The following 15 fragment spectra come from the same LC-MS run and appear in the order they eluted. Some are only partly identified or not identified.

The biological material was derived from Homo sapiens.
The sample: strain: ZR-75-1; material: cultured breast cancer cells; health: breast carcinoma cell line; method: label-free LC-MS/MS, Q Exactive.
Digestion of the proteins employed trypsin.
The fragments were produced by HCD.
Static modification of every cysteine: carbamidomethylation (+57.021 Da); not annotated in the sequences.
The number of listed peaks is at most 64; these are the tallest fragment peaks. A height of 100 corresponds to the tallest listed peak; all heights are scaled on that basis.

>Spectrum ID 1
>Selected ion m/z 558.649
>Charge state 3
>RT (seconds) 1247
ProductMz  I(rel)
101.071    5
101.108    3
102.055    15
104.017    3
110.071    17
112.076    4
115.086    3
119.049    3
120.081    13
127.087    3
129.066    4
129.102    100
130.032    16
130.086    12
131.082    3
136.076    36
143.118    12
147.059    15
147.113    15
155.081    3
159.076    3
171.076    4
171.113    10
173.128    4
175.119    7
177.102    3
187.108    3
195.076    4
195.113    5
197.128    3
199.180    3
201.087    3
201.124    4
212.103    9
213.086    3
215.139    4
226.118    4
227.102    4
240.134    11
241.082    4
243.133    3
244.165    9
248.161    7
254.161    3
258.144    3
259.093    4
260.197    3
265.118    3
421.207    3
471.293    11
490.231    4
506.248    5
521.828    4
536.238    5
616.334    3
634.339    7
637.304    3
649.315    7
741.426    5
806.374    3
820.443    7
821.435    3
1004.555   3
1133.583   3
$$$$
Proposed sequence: VAEKLEALSVKEETK 99%
Mods: none
Protein match: Ran-specific GTPase-activating protein (RANBP1, P43487)
Protein's organism: Homo sapiens
Precursor neutral mass: 1672.925 Da
Interpreted peaks: 101.108: imm K, 102.055: imm E, 129.102: y1-H2O, 130.086: y1-NH3, 143.118: a2, 147.113: y1, 171.113: b2, 248.161: y2, 506.248: y4, 616.334: y5-H2O, 634.339: y5, 741.426: b7, 820.443: y7, 1004.555: y9, 1133.583: y10

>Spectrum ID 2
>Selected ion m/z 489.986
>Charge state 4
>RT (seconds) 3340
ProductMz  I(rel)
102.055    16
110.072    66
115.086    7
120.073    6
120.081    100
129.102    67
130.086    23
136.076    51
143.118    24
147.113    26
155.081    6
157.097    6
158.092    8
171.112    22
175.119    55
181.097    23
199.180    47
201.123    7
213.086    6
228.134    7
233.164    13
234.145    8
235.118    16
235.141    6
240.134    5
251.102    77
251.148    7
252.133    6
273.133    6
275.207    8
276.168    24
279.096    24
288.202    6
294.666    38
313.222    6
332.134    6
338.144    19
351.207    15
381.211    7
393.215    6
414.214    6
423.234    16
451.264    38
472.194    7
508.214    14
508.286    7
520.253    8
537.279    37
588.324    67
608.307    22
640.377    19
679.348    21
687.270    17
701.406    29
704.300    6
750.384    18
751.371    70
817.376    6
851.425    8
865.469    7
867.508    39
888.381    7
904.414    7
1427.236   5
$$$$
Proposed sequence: [+42.0106]-M[+15.9949]RNGYELSPTAAANFTR 99%
Mods: acetylation on the N-terminus and oxidation on M1
Protein match: Proteasome subunit beta type-2 (PSMB2, P49721)
Protein's organism: Homo sapiens
Precursor neutral mass: 1955.915 Da
Interpreted peaks: 102.055: imm E, 120.081: imm F, 136.076: imm Y, 158.092: y1-NH3, 175.119: y1, 276.168: y2, 332.134: b5-NH3(2+), 423.234: y3, 520.253: y4-NH3, 537.279: y4, 608.307: y5, 679.348: y6, 750.384: y7, 851.425: y8, 904.414: b7-H2O

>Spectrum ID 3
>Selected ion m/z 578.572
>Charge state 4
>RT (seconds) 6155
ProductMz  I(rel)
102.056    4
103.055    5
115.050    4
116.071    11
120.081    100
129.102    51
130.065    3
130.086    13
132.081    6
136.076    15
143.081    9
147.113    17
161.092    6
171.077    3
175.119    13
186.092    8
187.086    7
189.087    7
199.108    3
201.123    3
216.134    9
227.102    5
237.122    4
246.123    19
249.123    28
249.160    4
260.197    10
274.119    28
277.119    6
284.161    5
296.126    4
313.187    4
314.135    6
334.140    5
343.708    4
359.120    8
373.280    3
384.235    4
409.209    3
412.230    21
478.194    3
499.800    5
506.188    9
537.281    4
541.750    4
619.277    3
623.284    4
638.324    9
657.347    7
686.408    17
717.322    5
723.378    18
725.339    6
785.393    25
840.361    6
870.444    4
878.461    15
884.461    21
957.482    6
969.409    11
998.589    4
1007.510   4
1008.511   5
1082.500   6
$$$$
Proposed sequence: RPSAPVDFSKIDPSKPESILK 90%
Mods: none
Protein match: LRP chaperone MESD (MESD, Q14696)
Protein's organism: Homo sapiens
Precursor neutral mass: 2310.259 Da
Interpreted peaks: 102.056: imm E, 120.081: imm F, 129.102: y1-H2O, 130.086: y1-NH3, 147.113: y1, 260.197: y2, 296.126: internal-PES-H2O, 313.187: internal-PSK, 314.135: internal-PES, 343.708: y6(2+), 373.280: y3, 384.235: a4, 412.230: b4, 499.800: y9(2+), 657.347: b12(2+), 686.408: y6, 723.378: b7, 870.444: b8, 957.482: b9, 998.589: y9

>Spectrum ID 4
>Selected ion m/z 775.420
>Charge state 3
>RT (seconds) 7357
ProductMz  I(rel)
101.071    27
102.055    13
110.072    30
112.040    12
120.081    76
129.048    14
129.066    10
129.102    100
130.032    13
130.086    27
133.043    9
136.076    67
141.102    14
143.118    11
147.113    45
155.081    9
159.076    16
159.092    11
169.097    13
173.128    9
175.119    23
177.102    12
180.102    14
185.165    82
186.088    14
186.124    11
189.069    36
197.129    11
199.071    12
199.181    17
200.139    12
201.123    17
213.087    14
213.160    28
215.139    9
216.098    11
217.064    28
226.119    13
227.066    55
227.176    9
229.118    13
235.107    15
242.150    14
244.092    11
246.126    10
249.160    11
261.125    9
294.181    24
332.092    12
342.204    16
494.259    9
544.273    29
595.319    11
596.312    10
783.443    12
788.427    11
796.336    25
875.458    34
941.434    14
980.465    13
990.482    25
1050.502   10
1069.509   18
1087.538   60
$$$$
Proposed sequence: LVGQGASAVLLDLPN[+0.9840]SGGEAQAKK 90%
Mods: deamidation on N15
Protein match: 3-hydroxyacyl-CoA dehydrogenase type-2 (HSD17B10, Q99714)
Protein's organism: Homo sapiens
Precursor neutral mass: 2323.238 Da
Interpreted peaks: 101.071: imm Q, 102.055: imm E, 129.102: y1-H2O, 130.086: y1-NH3, 147.113: y1, 185.165: a2, 213.160: b2, 216.098: internal-GAS, 244.092: internal-GGE, 342.204: internal-LLD, 544.273: y11(2+), 595.319: b7-H2O, 783.443: b9, 788.427: y8, 875.458: y9, 990.482: y10, 1087.538: y11

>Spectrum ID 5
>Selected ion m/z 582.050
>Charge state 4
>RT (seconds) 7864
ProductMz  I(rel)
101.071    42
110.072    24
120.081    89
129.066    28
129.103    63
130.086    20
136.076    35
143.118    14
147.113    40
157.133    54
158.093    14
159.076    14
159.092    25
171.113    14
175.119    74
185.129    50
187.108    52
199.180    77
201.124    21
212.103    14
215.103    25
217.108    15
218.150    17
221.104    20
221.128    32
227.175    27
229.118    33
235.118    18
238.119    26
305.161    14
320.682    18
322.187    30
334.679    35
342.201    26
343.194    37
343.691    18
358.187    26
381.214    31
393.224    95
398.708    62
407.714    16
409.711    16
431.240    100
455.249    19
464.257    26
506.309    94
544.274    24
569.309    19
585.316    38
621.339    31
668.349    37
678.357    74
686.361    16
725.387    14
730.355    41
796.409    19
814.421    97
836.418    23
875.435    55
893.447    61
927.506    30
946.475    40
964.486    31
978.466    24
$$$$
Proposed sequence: [+43.0058]-M[+15.9949]HPLPGTQLLDVAGGTGDIAFR 90%
Mods: carbamylation on the N-terminus and oxidation on M1
Protein match: 2-methoxy-6-polyprenyl-1,4-benzoquinol methylase, mitochondrial (COQ5, Q5HYK3)
Protein's organism: Homo sapiens
Precursor neutral mass: 2324.171 Da
Interpreted peaks: 101.071: imm Q, 110.072: imm H, 120.081: imm F, 158.093: y1-NH3, 175.119: y1, 305.161: y2-NH3, 322.187: y2, 342.201: internal-LLD, 393.224: y3, 409.711: y8-H2O(2+), 506.309: y4, 621.339: y5, 678.357: y6, 875.435: y9-H2O, 893.447: y9, 946.475: y10-H2O, 964.486: y10

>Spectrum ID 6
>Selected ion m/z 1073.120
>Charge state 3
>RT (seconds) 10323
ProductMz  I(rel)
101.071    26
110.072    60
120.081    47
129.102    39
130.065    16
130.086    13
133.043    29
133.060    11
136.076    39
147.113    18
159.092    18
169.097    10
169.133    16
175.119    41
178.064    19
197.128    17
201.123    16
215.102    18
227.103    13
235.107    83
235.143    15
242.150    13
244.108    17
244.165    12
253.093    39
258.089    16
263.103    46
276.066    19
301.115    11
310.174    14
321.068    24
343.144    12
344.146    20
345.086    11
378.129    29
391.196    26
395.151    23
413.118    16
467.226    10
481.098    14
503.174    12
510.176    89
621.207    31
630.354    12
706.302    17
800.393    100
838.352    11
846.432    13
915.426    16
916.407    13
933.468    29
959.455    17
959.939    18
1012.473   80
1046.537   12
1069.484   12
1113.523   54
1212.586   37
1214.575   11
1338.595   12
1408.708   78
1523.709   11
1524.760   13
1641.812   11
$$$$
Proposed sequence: DFDCCCLSLQPCHDPVVTPDGYLYER via the M+1 peak 60% or DFDCCCLSLQ[+0.9840]PCHDPVVTPDGYLYER 25%
Deamidation and a 13C precursor both add about 1 Da.
Protein match: Nitric oxide synthase-interacting protein (NOSIP, Q9Y314)
Protein's organism: Homo sapiens
Precursor neutral mass: 3216.338 Da (M+1 peak)
Interpreted peaks, assuming the first: 101.071: imm Q, 110.072: imm H, 120.081: imm F, 133.043: imm C(cam), 136.076: imm Y, 169.133: internal-PV-CO, 175.119: y1, 197.128: internal-PV, 201.123: internal-LS, 235.107: a2, 242.150: internal-LQ, 253.093: internal-HD, 258.089: internal-PC, 263.103: b2, 276.066: internal-DC, 321.068: internal-CC, 378.129: b3, 395.151: internal-PCH, 467.226: y3, 481.098: internal-CCC, 510.176: internal-PCHD, 706.302: internal-PCHDPV, 800.393: y6, 915.426: y7, 959.455: y16(2+), 1012.473: y8, 1113.523: y9, 1212.586: y10, 1408.708: y12

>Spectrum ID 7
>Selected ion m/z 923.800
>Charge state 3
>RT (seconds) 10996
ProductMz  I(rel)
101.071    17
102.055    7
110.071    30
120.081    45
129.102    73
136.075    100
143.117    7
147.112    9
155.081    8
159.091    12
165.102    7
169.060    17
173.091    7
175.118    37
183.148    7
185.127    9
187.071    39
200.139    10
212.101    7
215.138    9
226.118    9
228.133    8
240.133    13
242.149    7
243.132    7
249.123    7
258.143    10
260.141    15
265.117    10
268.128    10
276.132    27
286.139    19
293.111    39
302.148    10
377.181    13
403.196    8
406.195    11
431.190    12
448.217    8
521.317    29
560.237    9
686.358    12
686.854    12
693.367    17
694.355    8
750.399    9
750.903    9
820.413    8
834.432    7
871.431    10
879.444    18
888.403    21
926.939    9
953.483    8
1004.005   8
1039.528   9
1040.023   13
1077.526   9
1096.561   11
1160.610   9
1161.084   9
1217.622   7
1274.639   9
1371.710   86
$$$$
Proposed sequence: EGVYELATFQMKPGGPALWGDAFKR via the M+1 peak 80% or EGVYELATFQ[+0.9840]MKPGGPALWGDAFKR 10%
Deamidation and a 13C precursor both add about 1 Da.
Protein match: Protein NipSnap homolog 3A (NIPSNAP3A, Q9UFN0)
Protein's organism: Homo sapiens
Precursor neutral mass: 2768.378 Da (M+1 peak)
Interpreted peaks, assuming the first: 101.071: imm Q, 102.055: a1, 120.081: imm F, 136.075: imm Y, 155.081: internal-PG, 159.091: imm W, 169.060: b2-H2O, 173.091: internal-AT, 175.118: y1, 185.127: internal-LA, 187.071: b2, 212.101: internal-PGG, 215.138: internal-EL-CO, 226.118: internal-GPA, 243.132: internal-EL, 249.123: internal-TF, 258.143: a3, 260.141: internal-MK, 265.117: internal-YE-CO, 268.128: b3-H2O, 276.132: internal-FQ, 286.139: b3, 293.111: internal-YE, 377.181: internal-TFQ, 406.195: internal-YEL, 431.190: b4-H2O, 448.217: internal-ATFQ, 521.317: y4, 560.237: b5-H2O, 686.358: y13(2+), 686.854: y13(2+) 13C, 693.367: y6, 750.399: y14(2+), 750.903: y14(2+) 13C, 871.431: y16-NH3(2+), 879.444: y7, 953.483: y17(2+), 1004.005: y18(2+), 1039.528: y19(2+), 1040.023: y19(2+) 13C, 1160.610: y10, 1217.622: y11, 1274.639: y12, 1371.710: y13

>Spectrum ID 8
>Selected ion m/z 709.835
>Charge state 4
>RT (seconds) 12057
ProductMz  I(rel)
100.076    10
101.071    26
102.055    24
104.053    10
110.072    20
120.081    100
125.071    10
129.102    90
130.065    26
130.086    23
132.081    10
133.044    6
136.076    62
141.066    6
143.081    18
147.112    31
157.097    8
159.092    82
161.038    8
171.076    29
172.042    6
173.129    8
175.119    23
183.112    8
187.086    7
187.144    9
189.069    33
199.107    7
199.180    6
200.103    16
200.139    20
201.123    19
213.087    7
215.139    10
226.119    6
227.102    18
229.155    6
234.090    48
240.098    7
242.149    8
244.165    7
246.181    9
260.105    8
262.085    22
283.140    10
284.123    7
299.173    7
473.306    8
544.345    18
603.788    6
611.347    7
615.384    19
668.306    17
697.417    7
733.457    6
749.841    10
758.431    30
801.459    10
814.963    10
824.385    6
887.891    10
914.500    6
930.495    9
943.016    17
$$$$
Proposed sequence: CTPEGWSEHRVQEYFEWAAQVVK 90%
Mods: only the fixed ones
Protein match: Guanosine-3',5'-bis(diphosphate) 3'-pyrophosphohydrolase MESH1 (HDDC3, Q8N4P3)
Protein's organism: Homo sapiens
Precursor neutral mass: 2835.311 Da
Interpreted peaks: 101.071: imm Q, 102.055: imm E, 110.072: imm H, 120.081: imm F, 129.102: y1-H2O, 130.086: y1-NH3, 133.044: a1, 136.076: imm Y, 143.081: internal-AA, 147.112: y1, 159.092: imm W, 173.129: y3(2+), 199.107: internal-TP, 200.103: internal-AQ, 227.102: internal-PE, 229.155: y2-NH3, 234.090: a2, 246.181: y2, 262.085: b2, 284.123: internal-PEG, 299.173: internal-AQV, 473.306: y4, 544.345: y5, 615.384: y6, 801.459: y7, 930.495: y8

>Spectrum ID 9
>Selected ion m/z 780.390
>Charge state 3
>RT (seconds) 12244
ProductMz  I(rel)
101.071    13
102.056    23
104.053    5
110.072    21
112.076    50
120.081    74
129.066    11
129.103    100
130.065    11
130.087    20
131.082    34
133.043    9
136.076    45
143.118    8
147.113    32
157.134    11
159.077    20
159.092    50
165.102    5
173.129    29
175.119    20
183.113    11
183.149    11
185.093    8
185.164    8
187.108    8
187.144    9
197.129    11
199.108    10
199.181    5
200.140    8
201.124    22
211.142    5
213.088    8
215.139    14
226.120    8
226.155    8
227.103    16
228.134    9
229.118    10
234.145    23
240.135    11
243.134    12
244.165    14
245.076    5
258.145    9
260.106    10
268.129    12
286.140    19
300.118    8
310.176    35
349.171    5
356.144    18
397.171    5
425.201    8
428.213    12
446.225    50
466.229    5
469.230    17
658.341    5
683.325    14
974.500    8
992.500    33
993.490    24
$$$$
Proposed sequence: KLDSLGLCSVSCALEFIPN[+0.9840]SK 90%
Mods: deamidation on N19
Protein match: Translational activator of cytochrome c oxidase 1 (TACO1, Q9BSH4)
Protein's organism: Homo sapiens
Precursor neutral mass: 2338.148 Da
Interpreted peaks: 102.056: imm E, 120.081: imm F, 129.103: y1-H2O, 130.087: y1-NH3, 133.043: imm C(cam), 147.113: y1, 234.145: y2, 349.171: y3, 428.213: y4-H2O, 446.225: y4, 974.500: b9

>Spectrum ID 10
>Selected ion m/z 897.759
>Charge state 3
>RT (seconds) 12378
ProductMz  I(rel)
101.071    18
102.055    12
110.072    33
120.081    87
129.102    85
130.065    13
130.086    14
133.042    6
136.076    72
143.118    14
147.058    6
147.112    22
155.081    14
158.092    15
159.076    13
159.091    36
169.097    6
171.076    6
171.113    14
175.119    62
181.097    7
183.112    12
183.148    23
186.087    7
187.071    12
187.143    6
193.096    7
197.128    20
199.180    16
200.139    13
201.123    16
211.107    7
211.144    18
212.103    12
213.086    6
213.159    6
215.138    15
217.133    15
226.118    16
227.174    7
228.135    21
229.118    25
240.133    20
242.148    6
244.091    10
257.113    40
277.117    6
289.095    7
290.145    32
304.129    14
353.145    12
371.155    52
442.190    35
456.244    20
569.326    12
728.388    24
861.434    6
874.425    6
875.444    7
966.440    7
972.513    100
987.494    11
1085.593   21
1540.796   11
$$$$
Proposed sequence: [+42.0106]-DINAYNCEEPTEKLPFPIIDDR 50% or DINAYNCEEPTEK[+42.0106]LPFPIIDDR 10% or something else 40%
Same sequence; the site is what is uncertain.
Precursor neutral mass: 2690.255 Da
Interpreted peaks, assuming the first: 102.055: imm E, 120.081: imm F, 133.042: imm C(cam), 136.076: imm Y, 158.092: y1-NH3, 175.119: y1, 290.145: y2, 456.244: internal-PTEK, 569.326: internal-PTEKL, 728.388: y6, 972.513: y8, 1085.593: y9

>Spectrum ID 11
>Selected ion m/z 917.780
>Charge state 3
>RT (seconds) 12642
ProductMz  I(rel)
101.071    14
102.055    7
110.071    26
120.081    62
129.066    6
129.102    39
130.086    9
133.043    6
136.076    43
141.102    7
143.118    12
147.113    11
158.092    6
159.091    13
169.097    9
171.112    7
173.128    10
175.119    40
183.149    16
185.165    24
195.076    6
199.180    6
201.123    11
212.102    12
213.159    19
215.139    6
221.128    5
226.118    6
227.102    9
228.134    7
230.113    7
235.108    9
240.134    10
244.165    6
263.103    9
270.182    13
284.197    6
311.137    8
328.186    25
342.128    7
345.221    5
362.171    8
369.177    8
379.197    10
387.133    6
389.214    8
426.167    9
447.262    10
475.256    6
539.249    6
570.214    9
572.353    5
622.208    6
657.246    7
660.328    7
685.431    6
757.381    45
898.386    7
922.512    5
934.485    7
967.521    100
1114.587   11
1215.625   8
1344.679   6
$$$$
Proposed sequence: IVDFYPEDNNSLQ[+0.9840]TFPIPAAEVDR 60% or IVDFYPEDNNSLQTFPIPAAEVDR via the M+1 peak 15% or IVDFYPEDNN[+0.9840]SLQTFPIPAAEVDR 5% or IVDFYPEDN[+0.9840]NSLQTFPIPAAEVDR 5%
Protein match: Nuclear receptor 2C2-associated protein (NR2C2AP, Q86WQ0)
Protein's organism: Homo sapiens
Precursor neutral mass: 2750.318 Da
Interpreted peaks, assuming the first: 102.055: imm E, 120.081: imm F, 136.076: imm Y, 141.102: internal-PA-CO, 158.092: y1-NH3, 169.097: internal-PA, 173.128: internal-SL-CO, 175.119: y1, 185.165: a2, 201.123: internal-SL, 213.159: b2, 227.102: internal-PE, 235.108: internal-DF-CO, 240.134: internal-PAA, 263.103: internal-DF, 311.137: internal-FY, 328.186: b3, 342.128: internal-PED, 362.171: internal-VDF, 369.177: internal-PAAE, 379.197: y7(2+), 389.214: y3, 426.167: internal-DFY, 447.262: a4, 475.256: b4, 570.214: internal-PEDNN, 657.246: internal-PEDNNS, 660.328: y6, 757.381: y7, 967.521: y9, 1114.587: y10, 1215.625: y11, 1344.679: y12

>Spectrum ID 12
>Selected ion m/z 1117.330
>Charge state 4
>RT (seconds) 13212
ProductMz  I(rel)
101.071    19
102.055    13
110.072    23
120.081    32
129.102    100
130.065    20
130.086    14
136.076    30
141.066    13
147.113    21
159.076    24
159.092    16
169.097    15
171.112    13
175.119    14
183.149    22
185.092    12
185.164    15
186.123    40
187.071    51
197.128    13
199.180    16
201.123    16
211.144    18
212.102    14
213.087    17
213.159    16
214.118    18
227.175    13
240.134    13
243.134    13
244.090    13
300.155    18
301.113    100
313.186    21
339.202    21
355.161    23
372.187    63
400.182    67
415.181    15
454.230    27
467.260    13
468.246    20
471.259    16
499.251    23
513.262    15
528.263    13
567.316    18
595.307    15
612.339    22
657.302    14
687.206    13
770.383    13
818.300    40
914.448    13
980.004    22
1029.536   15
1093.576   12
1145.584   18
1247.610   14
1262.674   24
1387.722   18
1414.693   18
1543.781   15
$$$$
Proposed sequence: GENVVLLGEIDLEKESDTPLQQVSIEEILEEQRVEQQTK via the M+1 peak 90%
Mods: none
Protein match: U6 snRNA-associated Sm-like protein LSm1 (LSM1, O15116)
Protein's organism: Homo sapiens
Precursor neutral mass: 4465.291 Da (M+1 peak)
Interpreted peaks: 101.071: imm Q, 102.055: imm E, 129.102: y1-H2O, 130.086: y1-NH3, 147.113: y1, 159.076: a2, 187.071: b2, 300.155: internal-LGE, 301.113: b3, 313.186: internal-NVV, 339.202: internal-PLQ, 372.187: a4, 400.182: b4, 415.181: internal-GEID, 467.260: internal-PLQQ, 471.259: a5, 499.251: b5, 595.307: b6-NH3, 612.339: b6, 980.004: y16(2+), 1029.536: y17(2+), 1093.576: y18(2+), 1145.584: y9, 1247.610: y32(3+), 1262.674: y21(2+), 1387.722: y11

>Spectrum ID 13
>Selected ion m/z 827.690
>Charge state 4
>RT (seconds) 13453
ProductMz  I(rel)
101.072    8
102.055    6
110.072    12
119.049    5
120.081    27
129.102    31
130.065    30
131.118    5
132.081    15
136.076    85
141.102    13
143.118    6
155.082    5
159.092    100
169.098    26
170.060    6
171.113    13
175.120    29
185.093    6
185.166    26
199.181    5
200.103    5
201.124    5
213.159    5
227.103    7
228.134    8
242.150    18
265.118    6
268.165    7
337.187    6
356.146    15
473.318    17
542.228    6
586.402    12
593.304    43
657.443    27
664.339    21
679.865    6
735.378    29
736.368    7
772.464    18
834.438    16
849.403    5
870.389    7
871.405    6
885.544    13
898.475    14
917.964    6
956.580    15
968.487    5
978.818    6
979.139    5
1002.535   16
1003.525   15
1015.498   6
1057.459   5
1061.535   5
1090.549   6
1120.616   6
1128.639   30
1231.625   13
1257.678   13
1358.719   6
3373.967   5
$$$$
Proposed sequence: IVGNKWEAYLGLLQAEYTEGDALDALGLKR via the M+1 peak 85% or something else 15%
Mods: none
Protein match: DNA-directed RNA polymerases I, II, and III subunit RPABC5 (POLR2L, P62875)
Protein's organism: Homo sapiens
Precursor neutral mass: 3306.731 Da (M+1 peak)
Interpreted peaks: 101.072: imm Q, 102.055: imm E, 136.076: imm Y, 143.118: internal-LG-CO, 159.092: imm W, 171.113: internal-LG, 175.120: y1, 185.166: a2, 200.103: internal-QA, 213.159: b2, 242.150: internal-LQ, 265.118: internal-YT, 473.318: y4, 586.402: y5, 657.443: y6, 679.865: y13(2+), 772.464: y7, 885.544: y8, 898.475: b8, 956.580: y9, 1061.535: b9, 1128.639: y11, 1231.625: b11, 1257.678: y12, 1358.719: y13

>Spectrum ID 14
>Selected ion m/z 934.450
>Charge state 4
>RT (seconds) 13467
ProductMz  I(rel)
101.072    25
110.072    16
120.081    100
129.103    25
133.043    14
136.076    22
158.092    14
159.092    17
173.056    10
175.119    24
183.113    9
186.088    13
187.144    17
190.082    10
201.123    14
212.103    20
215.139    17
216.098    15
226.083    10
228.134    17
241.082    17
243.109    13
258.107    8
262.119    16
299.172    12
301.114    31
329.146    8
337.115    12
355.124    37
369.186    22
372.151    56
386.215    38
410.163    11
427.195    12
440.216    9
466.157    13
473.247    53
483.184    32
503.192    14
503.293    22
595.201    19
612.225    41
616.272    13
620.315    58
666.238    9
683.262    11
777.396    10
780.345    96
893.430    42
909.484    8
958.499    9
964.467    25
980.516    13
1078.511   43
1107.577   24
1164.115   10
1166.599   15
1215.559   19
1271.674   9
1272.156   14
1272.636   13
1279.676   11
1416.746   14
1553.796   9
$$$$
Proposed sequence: DGQAMLWDLNEGKHLYTLDGGDIINALCFSPNR via the M+1 peak 90%
Mods: only the fixed ones
Protein match: Small ribosomal subunit protein RACK1 (RACK1, P63244)
Protein's organism: Homo sapiens
Precursor neutral mass: 3733.771 Da (M+1 peak)
Interpreted peaks: 101.072: imm Q, 110.072: imm H, 120.081: imm F, 133.043: imm C(cam), 136.076: imm Y, 158.092: y1-NH3, 159.092: imm W, 173.056: b2, 175.119: y1, 186.088: internal-GQ, 187.144: internal-TL-CO, 212.103: internal-PN, 215.139: internal-TL, 228.134: internal-LN, 299.172: internal-INA, 301.114: b3, 355.124: b4-NH3, 369.186: y3-NH3, 372.151: b4, 386.215: y3, 473.247: y4, 503.192: b5, 616.272: b6, 620.315: y5, 780.345: y6, 893.430: y7, 964.467: y8, 1078.511: y9, 1215.559: b22(2+)

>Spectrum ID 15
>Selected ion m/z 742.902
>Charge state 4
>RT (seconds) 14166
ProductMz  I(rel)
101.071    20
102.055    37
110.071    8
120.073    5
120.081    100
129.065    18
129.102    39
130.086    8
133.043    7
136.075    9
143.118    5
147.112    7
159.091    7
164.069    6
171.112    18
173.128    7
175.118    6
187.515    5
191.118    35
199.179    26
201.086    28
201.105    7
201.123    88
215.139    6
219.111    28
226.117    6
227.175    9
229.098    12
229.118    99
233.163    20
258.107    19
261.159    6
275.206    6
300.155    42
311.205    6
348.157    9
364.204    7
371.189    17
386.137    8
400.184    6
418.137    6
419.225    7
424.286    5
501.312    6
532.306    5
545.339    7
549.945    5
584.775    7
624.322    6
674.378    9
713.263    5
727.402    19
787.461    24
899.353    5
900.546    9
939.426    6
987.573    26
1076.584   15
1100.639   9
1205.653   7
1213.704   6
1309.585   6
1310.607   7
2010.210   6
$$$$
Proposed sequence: VEAFLGAELCQEAHSIILSILEQAAKK 90%
Mods: only the fixed ones
Precursor neutral mass: 2967.579 Da
Interpreted peaks: 101.071: imm Q, 102.055: imm E, 110.071: imm H, 120.081: imm F, 129.065: internal-GA, 129.102: y1-H2O, 130.086: y1-NH3, 133.043: imm C(cam), 143.118: internal-LG-CO, 147.112: y1, 171.112: internal-LG, 191.118: internal-AF-CO, 199.179: internal-II-CO, 201.086: internal-EA, 201.123: a2, 219.111: internal-AF, 227.175: internal-II, 229.118: b2, 233.163: internal-FL-CO, 258.107: internal-QE, 261.159: internal-FL, 275.206: y2, 300.155: b3, 371.189: internal-LEQ, 400.184: internal-EQAA, 418.137: internal-CQE, 545.339: y5, 674.378: y6, 787.461: y7, 900.546: y8, 987.573: y9, 1076.584: y19(2+)